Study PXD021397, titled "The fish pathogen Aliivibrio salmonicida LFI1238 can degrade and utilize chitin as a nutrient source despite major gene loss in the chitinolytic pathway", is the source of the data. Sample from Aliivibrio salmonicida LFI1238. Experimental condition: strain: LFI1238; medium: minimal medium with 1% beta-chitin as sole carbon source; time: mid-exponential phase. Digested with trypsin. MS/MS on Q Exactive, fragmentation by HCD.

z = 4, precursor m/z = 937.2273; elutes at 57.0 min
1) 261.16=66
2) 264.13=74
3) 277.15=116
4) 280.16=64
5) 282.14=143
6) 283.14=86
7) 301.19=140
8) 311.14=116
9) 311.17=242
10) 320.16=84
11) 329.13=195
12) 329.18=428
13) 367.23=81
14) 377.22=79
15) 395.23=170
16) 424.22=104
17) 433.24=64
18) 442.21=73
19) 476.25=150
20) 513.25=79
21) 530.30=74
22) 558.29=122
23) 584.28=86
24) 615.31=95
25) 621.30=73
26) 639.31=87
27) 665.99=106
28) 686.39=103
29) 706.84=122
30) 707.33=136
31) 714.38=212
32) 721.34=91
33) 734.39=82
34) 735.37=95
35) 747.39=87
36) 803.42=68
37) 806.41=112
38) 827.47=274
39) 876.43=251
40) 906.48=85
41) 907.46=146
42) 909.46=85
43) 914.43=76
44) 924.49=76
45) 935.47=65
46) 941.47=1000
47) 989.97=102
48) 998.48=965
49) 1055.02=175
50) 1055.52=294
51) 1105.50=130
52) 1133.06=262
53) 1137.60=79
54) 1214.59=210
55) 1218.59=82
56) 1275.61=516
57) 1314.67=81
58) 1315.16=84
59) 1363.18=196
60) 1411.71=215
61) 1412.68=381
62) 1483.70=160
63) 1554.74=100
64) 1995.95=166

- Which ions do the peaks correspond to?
  941.47 is y26+++, 998.48 is y18++, 1275.61 is y11, 329.18 is b3, 1412.68 is y12, 1055.52 is y19++ M+1, 1133.06 is y21++, 876.43 is y7, 311.17 is b3-H2O, 1411.71 is y26++, 1214.59 is y22++, 1363.18 is y25++, 329.13 is PAC(+57.02) internal, 1055.02 is y19++, 395.23 is PPSL internal, 1995.95 is y18, 1483.70 is y13, 476.25 is b4, 907.46 is b8-NH3, 282.14 is PPS internal, 301.19 is a3, 707.33 is y12++ M+1, 1105.50 is y9, 558.29 is PPSLY internal, 706.84 is y12++, 311.14 is FY internal, 277.15 is YL internal, 806.41 is b7-NH3, 665.99 is y18+++, 424.22 is LFY internal, 989.97 is y18-NH3++, 1554.74 is y14, 735.37 is b6-NH3, 615.31 is PPSLYG internal, 639.31 is b5, 747.39 is y6, 283.14 is FY-CO internal, 584.28 is PAC(+57.02)LAA internal, 320.16 is YGV internal, 1218.59 is y10, 734.39 is b6-H2O, 367.23 is GVIP internal, 513.25 is PAC(+57.02)LA internal, 914.43 is y16++, 924.49 is b8, 264.13 is PPS-H2O internal, 621.30 is b5-H2O, 442.21 is IPAC(+57.02) internal, 261.16 is LF internal, 433.24 is LYGV internal

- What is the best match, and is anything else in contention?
  #1 NTLFYLATPPSLYGVIPAC(+57.02)LAAHGLNDESNGWKR (prob. 99%)